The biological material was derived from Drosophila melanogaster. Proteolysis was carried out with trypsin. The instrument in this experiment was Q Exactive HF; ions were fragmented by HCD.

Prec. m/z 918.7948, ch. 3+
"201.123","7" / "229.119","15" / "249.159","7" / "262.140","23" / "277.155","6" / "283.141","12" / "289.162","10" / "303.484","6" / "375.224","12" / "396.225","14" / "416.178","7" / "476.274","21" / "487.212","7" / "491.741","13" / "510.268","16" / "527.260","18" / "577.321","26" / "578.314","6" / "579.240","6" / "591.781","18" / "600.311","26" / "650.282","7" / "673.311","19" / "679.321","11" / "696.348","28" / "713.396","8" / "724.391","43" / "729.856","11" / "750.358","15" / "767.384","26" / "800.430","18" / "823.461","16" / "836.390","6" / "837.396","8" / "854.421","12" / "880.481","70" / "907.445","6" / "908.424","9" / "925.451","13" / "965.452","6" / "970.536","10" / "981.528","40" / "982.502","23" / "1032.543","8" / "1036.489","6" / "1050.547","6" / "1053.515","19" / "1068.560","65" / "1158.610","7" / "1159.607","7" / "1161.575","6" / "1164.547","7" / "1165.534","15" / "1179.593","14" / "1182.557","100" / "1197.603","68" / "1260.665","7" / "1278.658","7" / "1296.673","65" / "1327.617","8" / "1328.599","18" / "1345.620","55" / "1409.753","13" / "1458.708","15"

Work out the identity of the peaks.
mz,ion
262.14,y2
375.22,y3
476.27,y4
577.32,y5
289.16,y5++
724.39,y6
823.46,y7
880.48,y8
981.53,y9
1068.56,y10
1197.60,y11
1296.67,y12
1409.75,y13
283.14,b3
396.23,b4
510.27,b5
696.35,b6
767.38,b7
854.42,b8
925.45,b9
1053.52,b11
1182.56,b12
1345.62,b13
1458.71,b14
1050.55,y10-H2O
1179.59,y11-H2O
1278.66,y12-H2O
679.32,b6-NH3
750.36,b7-NH3
837.40,b8-NH3
907.45,b9-H2O
908.42,b9-NH3
965.45,b10-NH3
1036.49,b11-NH3
1164.55,b12-H2O
1165.53,b12-NH3
1327.62,b13-H2O
1328.60,b13-NH3
201.12,internal VE-CO
229.12,internal VE
249.16,internal YI-CO
277.16,internal YI

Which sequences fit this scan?
PANINWASAGAEYIVESTGVFTTIDK [0.99]

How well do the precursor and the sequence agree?
Referenced to the computed m/z of 918.7922, the error is +2.8 ppm.